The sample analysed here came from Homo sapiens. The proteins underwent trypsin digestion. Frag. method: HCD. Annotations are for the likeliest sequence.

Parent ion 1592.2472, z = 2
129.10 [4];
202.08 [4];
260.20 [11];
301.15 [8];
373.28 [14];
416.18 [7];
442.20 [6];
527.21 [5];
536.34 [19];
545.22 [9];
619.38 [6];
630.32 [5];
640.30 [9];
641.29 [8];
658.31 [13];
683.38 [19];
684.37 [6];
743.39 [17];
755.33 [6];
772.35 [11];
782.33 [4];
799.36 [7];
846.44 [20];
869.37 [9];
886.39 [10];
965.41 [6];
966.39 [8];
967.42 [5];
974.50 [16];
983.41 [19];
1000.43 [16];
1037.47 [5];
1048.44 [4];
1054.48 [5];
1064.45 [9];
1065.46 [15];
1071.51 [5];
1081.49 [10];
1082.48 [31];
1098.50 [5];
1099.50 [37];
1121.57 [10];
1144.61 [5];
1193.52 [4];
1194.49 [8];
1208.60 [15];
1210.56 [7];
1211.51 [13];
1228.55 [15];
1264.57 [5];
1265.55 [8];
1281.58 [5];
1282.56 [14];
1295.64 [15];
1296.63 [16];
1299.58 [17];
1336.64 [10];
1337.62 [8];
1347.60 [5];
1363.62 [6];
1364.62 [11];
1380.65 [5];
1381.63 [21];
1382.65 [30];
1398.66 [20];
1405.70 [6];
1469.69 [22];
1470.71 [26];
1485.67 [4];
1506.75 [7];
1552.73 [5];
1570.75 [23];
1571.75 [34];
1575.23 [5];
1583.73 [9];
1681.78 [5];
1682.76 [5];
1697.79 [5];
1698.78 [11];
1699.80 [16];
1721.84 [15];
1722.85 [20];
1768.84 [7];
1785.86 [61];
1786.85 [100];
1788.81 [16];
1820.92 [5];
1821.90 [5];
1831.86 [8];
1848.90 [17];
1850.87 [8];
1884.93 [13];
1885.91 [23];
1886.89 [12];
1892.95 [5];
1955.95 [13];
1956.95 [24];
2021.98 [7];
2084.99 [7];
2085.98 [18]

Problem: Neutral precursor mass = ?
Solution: Take the m/z, subtract 1.00728, multiply what remains by 2, and you get 3182.480 Da.

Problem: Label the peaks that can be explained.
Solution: 260.20 y2 +LK | 373.28 y3 +L | 536.34 y4 +Y | 683.38 y5 +M(+15.99) | 846.44 y6 +Y | 974.50 y7 +Q | 1121.57 y8 +F | 1208.60 y9 +S | 1295.64 y10 +S | 1469.69 y12 +SS | 1570.75 y13 +T | 1785.86 y15 +SQ | 1955.95 y17 +AV | 2084.99 y18 +E | 202.08 b2 +NS | 301.15 b3 +V | 416.18 b4 +D | 545.22 b5 +E | 658.31 b6 +L | 772.35 b7 +N | 886.39 b8 +N | 1000.43 b9 +N | 1099.50 b10 +V | 1228.55 b11 +E | 1299.58 b12 +A | 1398.66 b13 +V | 129.10 y1-18 | 619.38 y5-64 | 1144.61 y9-64 | 1405.70 y12-64 | 1506.75 y13-64 | 1552.73 y13-18 | 1681.78 y14-17 | 1721.84 y15-64 | 1820.92 y16-64 | 527.21 b5-18 | 640.30 b6-18 | 869.37 b8-17 | 983.41 b9-17 | 1081.49 b10-18 | 1082.48 b10-17 | 1211.51 b11-17 | 1281.58 b12-18 | 1282.56 b12-17 | 1380.65 b13-18 | 1381.63 b13-17 | 630.32 a6 | 1071.51 a10 | 1583.73 precursor-17(2+) | 442.20 internal NNNV | 1296.63 y10+i | 1470.71 y12+i | 1571.75 y13+i | 1722.85 y15-64+i | 1786.85 y15+i | 1956.95 y17+i

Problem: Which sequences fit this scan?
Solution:
1) NSVDELNNNVEAVSQTSSSSFQYM(+15.99)YLLK [99%]

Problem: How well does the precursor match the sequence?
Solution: The m/z should be 1592.2430 in theory, so the error is +2.7 ppm.